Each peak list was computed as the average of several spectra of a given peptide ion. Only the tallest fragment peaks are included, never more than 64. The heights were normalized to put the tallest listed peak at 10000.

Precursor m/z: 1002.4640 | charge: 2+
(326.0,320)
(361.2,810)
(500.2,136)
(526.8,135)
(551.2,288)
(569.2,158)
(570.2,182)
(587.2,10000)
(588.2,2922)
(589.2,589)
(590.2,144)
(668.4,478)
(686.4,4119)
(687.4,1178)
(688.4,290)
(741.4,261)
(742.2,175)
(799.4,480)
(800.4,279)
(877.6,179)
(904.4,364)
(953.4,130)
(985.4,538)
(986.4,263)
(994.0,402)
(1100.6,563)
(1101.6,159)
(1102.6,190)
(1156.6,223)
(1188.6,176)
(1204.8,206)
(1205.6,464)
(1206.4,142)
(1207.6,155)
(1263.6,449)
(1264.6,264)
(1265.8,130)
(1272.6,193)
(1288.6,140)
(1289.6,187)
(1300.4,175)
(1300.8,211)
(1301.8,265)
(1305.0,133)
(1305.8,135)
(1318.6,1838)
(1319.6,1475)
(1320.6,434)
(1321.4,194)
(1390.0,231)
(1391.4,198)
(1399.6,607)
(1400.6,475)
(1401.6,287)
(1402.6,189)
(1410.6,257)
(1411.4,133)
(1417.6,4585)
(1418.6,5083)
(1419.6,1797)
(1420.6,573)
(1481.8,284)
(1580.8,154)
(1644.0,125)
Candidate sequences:
1) MYEVAFYDWLVPEGER - very strong, 99%
Formula: C94H130N20O27S
Theoretical neutral mass: 2002.9135 Da
Matched intensity: 79%
Stretches of unproven order: M1-V4, P12-E13, G14-R16
Fragment annotation:
  361.2 y3
  587.2 y5
  588.2 y5 iso1
  668.4 y6-18
  686.4 y6
  687.4 y6 iso1
  799.4 y7
  800.4 y7 iso1
  904.4 b7
  985.4 y8
  986.4 y8 iso1
  1100.6 y9
  1101.6 y9 iso1
  1205.6 b9
  1206.4 b9 iso1
  1263.6 y10
  1264.6 y10 iso1
  1318.6 b10
  1319.6 b10 iso1
  1399.6 b11-18
  1400.6 b11-18 iso1
  1410.6 y11
  1411.4 y11 iso1
  1417.6 b11
  1418.6 b11 iso1
  1481.8 y12

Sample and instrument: This one is from Danio rerio. Fragmentation by CID. Fragment masses are of low resolution, good to about 0.5 m/z.